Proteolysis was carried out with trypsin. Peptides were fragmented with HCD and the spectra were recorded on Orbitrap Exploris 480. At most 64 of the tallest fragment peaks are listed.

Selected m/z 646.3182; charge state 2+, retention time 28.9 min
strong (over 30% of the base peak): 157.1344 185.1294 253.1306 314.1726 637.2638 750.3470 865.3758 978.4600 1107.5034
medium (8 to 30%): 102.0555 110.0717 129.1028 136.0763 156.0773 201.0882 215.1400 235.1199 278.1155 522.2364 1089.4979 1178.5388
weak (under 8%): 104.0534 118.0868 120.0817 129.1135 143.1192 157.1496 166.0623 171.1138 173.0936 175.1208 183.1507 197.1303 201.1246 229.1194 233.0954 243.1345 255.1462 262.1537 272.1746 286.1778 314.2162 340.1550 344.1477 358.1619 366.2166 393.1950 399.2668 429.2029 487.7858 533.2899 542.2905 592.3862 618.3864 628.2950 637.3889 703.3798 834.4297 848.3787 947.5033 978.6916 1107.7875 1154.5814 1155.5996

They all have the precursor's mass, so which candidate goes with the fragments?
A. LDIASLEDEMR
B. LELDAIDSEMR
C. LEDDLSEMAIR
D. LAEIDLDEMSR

D, which is LAEIDLDEMSR.

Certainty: almost certain, 99%
Peak assignments: 102.0555: immonium E, 104.0534: immonium M, 129.1135: immonium R, 157.1344: a2, 173.0936: int AE-CO, 175.1208: y1, 185.1294: b2, 201.0882: int AE, 201.1246: int ID-CO, 215.1400: int EI-CO, 229.1194: int ID, 243.1345: int EI, 262.1537: y2, 286.1778: a3, 314.1726: b3, 344.1477: int DLD, 358.1619: int EID, 393.1950: y3, 429.2029: int AEID, 522.2364: y4, 637.2638: y5, 750.3470: y6, 865.3758: y7, 978.4600: y8, 1089.4979: y9-H2O, 1107.5034: y9, 1178.5388: y10